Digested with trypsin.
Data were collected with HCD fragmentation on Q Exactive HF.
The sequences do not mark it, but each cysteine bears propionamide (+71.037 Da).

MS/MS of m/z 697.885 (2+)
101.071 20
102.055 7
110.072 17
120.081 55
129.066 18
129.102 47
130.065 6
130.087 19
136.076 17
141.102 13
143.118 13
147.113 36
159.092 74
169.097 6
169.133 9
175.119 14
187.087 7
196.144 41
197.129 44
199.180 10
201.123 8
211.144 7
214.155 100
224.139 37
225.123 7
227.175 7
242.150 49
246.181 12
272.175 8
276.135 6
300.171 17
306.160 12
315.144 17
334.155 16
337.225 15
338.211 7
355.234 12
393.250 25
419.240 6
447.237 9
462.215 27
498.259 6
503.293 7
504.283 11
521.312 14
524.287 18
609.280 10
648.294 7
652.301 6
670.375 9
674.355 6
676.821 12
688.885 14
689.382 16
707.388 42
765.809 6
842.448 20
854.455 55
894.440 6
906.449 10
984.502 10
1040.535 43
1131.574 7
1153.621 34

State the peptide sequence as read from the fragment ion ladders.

The precursor ion at m/z 697.885 carries charge 2+, so its neutral mass is 1393.755 Da.

y ladder as read from the C-terminus, with water plus a proton (19.018) as the base:
y1 147.113: +128.095 = K
y2 246.181: +99.068 = V
y3 393.250: +147.069 = F
y4 521.312: +128.062 = Q
y5 707.388: +186.076 = W
y6 854.455: +147.067 = F
y7 1040.535: +186.080 = W
y8 1153.621: +113.086 = L/I
From the final y ion to the whole peptide (MH+): 241.14 = a gap, perhaps L/I + Q

b series | from N-terminus | start H+ (1.007):
b2 242.150: +241.143 = a gap, perhaps L/I + Q
b3 355.234: +113.084 = L/I

Combined: {241.143}LWFWQFVK. These steps give only the mass of each gap. Leu and Ile weigh the same, so both are written L.

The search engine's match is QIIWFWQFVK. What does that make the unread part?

QI accounts for the 241.143 gap (calc. 241.143).
Peptide mass: 1393.755 Da (calculated).

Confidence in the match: 99%
Fragment annotation: 101.071 [a1]; 120.081 [imm F]; 129.102 [y1-H2O]; 130.087 [y1-NH3]; 147.113 [y1]; 159.092 [imm W]; 199.180 [internal II-CO]; 214.155 [a2]; 224.139 [b2-H2O]; 225.123 [b2-NH3]; 227.175 [internal II]; 242.150 [b2]; 246.181 [y2]; 272.175 [internal IW-CO]; 276.135 [internal QF]; 300.171 [internal IW]; 306.160 [internal WF-CO]; 315.144 [internal WQ]; 334.155 [internal WF]; 337.225 [b3-H2O]; 338.211 [b3-NH3]; 355.234 [b3]; 393.250 [y3]; 447.237 [internal IWF]; 462.215 [internal FWQ]; 504.283 [y4-NH3]; 521.312 [y4]; 524.287 [b4-NH3]; 609.280 [internal FWQF]; 648.294 [internal WFWQ]; 670.375 [b5-H2O]; 688.885 [precursor-H2O 2+]; 689.382 [precursor-H2O 2+ isotope]; 707.388 [y5]; 854.455 [y6]; 984.502 [b7-H2O]; 1040.535 [y7]; 1131.574 [b8-H2O]; 1153.621 [y8]